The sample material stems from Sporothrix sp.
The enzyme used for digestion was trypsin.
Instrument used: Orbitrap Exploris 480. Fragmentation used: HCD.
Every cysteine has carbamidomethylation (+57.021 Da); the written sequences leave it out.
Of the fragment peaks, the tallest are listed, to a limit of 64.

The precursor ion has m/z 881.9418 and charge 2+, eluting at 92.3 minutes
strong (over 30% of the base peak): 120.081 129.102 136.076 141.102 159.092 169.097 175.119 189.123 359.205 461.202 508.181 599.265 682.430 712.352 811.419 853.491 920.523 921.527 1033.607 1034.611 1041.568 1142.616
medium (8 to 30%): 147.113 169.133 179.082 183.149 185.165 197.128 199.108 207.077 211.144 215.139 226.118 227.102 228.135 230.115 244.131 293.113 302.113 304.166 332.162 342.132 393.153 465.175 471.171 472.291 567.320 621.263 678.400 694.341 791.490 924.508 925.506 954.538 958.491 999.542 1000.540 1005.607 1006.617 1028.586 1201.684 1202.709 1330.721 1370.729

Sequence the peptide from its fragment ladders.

For precursor m/z 881.9418 and charge 2+: neutral mass 1761.869 Da.

y series, C-terminal end first, starting from the mass of water plus a proton (19.018):
y1 175.119: +156.101 = R
y3 359.205: +184.086 = a gap that may be P + S (this step gives no order)
y4 472.291: +113.086 = L/I
y6 682.430: +210.139 = a gap that may be L/I + P (this step gives no order)
y8 853.491: +171.061 = a gap that may be G + N (this step gives no order)
y9 954.538: +101.047 = T
y10 1041.568: +87.030 = S
y11 1142.616: +101.048 = T
y13 1370.729: +228.113 = a gap that may be D + L/I, or E + V, or M + P (this step gives no order)
Subtracting the last y ion from MH+: 392.15 = an open gap

We read the b series from the N-terminus, starting from a proton (1.007):
b1 207.077: +206.070 = Y with the terminal +43.01
b2 393.153: +186.076 = W
b3 508.181: +115.028 = D
b4 621.263: +113.082 = L/I

These singly charged ions give only part of the sequence: (carb)-YWDLTST<171.061><210.139>L<184.086>R. Mass does not tell L from I, so L stands for either.

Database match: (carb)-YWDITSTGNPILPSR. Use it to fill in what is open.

GN weighs 171.064, for the gap of 171.061.
PI weighs 210.137, for the gap of 210.139.
PS weighs 184.085, for the gap of 184.086.
Calculated mass 1761.869 Da; observed 1761.869 Da.

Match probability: 0.90
Marked peaks: imm. Y at 136.076; imm. W at 159.092; y1 at 175.119; a1 at 179.082; b1 at 207.077; y3 at 359.205; b2 at 393.153; y4 at 472.291; b3 at 508.181; b4 at 621.263; y6 at 682.430; y8 at 853.491; y9 at 954.538; y10 at 1041.568; y11 at 1142.616; y13 at 1370.729